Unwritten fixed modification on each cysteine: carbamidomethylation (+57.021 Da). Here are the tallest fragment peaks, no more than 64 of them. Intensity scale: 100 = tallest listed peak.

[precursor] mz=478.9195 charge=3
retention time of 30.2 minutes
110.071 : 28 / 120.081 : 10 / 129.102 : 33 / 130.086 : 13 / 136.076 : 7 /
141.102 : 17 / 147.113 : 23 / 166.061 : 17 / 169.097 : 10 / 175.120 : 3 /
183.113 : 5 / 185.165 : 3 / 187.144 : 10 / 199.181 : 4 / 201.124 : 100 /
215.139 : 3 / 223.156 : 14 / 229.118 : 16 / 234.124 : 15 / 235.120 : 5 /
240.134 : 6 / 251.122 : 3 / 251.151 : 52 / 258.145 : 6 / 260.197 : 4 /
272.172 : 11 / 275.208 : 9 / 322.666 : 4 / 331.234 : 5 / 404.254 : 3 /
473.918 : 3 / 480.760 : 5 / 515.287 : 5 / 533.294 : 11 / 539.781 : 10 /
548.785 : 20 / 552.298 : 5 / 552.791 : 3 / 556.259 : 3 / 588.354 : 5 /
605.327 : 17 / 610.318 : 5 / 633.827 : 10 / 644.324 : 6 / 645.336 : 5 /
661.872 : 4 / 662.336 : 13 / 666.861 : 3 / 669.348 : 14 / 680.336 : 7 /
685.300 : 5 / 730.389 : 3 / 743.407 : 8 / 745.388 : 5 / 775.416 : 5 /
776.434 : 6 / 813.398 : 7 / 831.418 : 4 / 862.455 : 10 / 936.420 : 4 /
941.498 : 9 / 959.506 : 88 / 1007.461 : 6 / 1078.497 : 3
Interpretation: PAYFQRPEN(deam)ALK
Confidence: leaning
Other candidates: -
Peak identities:
110.071 : 28 = ? / 120.081 : 10 = Imm-F / 129.102 : 33 = y1-H2O / 130.086 : 13 = y1-NH3 / 136.076 : 7 = Imm-Y /
141.102 : 17 = a2 / 147.113 : 23 = y1 / 166.061 : 17 = ? / 169.097 : 10 = b2 / 175.120 : 3 = ? /
183.113 : 5 = ? / 185.165 : 3 = ? / 187.144 : 10 = ? / 199.181 : 4 = ? / 201.124 : 100 = ? /
215.139 : 3 = ? / 223.156 : 14 = ? / 229.118 : 16 = ? / 234.124 : 15 = ? / 235.120 : 5 = ? /
240.134 : 6 = ? / 251.122 : 3 = ? / 251.151 : 52 = ? / 258.145 : 6 = ? / 260.197 : 4 = y2 /
272.172 : 11 = ? / 275.208 : 9 = ? / 322.666 : 4 = ? / 331.234 : 5 = y3 / 404.254 : 3 = ? /
473.918 : 3 = ? / 480.760 : 5 = ? / 515.287 : 5 = ? / 533.294 : 11 = ? / 539.781 : 10 = ? /
548.785 : 20 = ? / 552.298 : 5 = y9++ / 552.791 : 3 = ? / 556.259 : 3 = ? / 588.354 : 5 = ? /
605.327 : 17 = ? / 610.318 : 5 = ? / 633.827 : 10 = y10++ / 644.324 : 6 = ? / 645.336 : 5 = ? /
661.872 : 4 = ? / 662.336 : 13 = ? / 666.861 : 3 = ? / 669.348 : 14 = y11++ / 680.336 : 7 = ? /
685.300 : 5 = ? / 730.389 : 3 = ? / 743.407 : 8 = ? / 745.388 : 5 = ? / 775.416 : 5 = ? /
776.434 : 6 = ? / 813.398 : 7 = ? / 831.418 : 4 = ? / 862.455 : 10 = ? / 936.420 : 4 = ? /
941.498 : 9 = ? / 959.506 : 88 = ? / 1007.461 : 6 = ? / 1078.497 : 3 = ?

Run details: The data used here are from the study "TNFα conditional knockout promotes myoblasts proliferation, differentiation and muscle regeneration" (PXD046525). Sample from Mus musculus. Sample details: material: primary myoblasts; genotype: floxed control (Tnf flox); time: 2 days differentiation; extract: nuclear protein fraction. The digesting enzyme was trypsin. The spectra come from Orbitrap Exploris 480, and fragmentation was by HCD.